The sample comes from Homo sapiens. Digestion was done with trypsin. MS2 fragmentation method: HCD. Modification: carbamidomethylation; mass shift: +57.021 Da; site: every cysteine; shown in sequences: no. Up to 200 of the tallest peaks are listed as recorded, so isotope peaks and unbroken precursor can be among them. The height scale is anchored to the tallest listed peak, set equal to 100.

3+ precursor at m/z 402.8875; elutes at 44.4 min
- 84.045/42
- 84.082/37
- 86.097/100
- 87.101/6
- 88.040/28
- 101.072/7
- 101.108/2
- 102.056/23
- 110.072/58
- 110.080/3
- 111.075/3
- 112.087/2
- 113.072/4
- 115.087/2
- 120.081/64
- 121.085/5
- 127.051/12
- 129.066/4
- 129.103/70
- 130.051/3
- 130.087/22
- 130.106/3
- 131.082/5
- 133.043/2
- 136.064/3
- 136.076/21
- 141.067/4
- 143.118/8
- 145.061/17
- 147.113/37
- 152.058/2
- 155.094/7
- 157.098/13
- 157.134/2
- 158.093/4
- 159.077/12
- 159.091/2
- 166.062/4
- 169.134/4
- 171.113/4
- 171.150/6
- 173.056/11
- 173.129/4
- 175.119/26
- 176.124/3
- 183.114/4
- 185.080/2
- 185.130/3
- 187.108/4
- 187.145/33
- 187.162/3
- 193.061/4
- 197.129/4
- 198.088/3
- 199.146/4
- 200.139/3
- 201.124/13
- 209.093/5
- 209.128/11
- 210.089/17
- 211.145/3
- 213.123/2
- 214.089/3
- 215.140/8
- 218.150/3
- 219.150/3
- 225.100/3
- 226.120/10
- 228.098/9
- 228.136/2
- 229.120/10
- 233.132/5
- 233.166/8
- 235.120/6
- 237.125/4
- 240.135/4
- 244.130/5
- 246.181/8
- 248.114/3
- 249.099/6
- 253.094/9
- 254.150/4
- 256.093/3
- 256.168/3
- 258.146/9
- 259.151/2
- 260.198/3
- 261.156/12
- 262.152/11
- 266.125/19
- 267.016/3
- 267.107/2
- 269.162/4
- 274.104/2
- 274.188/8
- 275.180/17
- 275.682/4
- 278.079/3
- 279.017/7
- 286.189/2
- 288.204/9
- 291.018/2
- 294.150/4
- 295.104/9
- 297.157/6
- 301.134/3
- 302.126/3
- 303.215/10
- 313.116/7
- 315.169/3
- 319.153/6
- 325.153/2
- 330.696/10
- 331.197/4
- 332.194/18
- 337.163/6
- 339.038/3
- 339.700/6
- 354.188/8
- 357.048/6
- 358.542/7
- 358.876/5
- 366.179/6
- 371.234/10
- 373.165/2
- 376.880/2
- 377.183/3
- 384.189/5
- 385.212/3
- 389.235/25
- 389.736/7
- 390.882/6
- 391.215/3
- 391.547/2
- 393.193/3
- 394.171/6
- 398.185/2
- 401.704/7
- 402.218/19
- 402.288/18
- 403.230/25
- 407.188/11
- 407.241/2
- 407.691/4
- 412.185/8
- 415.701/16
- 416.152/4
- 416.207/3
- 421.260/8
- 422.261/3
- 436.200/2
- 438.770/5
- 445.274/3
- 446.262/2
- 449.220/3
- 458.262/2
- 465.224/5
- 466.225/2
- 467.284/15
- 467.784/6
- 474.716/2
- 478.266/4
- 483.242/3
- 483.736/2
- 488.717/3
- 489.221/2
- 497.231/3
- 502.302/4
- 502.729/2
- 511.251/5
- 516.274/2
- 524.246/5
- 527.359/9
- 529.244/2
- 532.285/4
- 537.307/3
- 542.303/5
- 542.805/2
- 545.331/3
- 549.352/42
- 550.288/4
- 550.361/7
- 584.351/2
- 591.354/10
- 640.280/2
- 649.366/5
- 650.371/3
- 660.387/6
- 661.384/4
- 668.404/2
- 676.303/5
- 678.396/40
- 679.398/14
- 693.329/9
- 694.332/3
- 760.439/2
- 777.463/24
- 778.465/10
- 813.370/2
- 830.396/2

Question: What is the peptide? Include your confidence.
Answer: DGTGVVEFVRK
Match confidence: almost certain, 99%
Alternative assignments: nothing close

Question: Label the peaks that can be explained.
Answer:
  147.113 y(1)
  303.215 y(2)
  549.352 y(4)
  275.180 y(4)^2+
  678.396 y(5)
  339.700 y(5)^2+
  777.463 y(6)
  389.235 y(6)^2+
  438.770 y(7)^2+
  467.284 y(8)^2+
  173.056 b(2)
  274.104 b(3)
  129.103 y(1)-18
  130.087 y(1)-17
  286.189 y(2)-17
  660.387 y(5)-18
  330.696 y(5)-18^2+
  760.439 y(6)-17
  537.307 y(10)-18^2+
  256.093 b(3)-18
  313.116 b(4)-18
  412.185 b(5)-18
  511.251 b(6)-18
  88.040 a(1)
  145.061 a(2)
  240.135 int TGV-18
  256.168 int GVV
  258.146 int TGV
  315.169 int GTGV
  385.212 int GVVE
  84.045 Imm-E-18
  84.082 Imm-K-17
  101.108 Imm-K
  102.056 Imm-E
  112.087 Imm-R-17
  120.081 Imm-F
  121.085 Imm-F M+1
  130.106 y(1)-18 M+1
  259.151 int TGV M+1
  275.682 y(4)^2+ M+1
  331.197 y(5)-18^2+ M+1
  389.736 y(6)^2+ M+1
  467.784 y(8)^2+ M+1
  550.361 y(4) M+1
  661.384 y(5)-18 M+1
  679.398 y(5) M+1
  778.465 y(6) M+1
Likely co-fragmented peptide: HQAQIDHYLGLANK (4+), giving y(2) 261.156, b(2) 266.125, y(3) 332.194, b(3) 337.163, b(4) 465.224, y(5) 502.302, b(6) 693.329, b(7) 830.396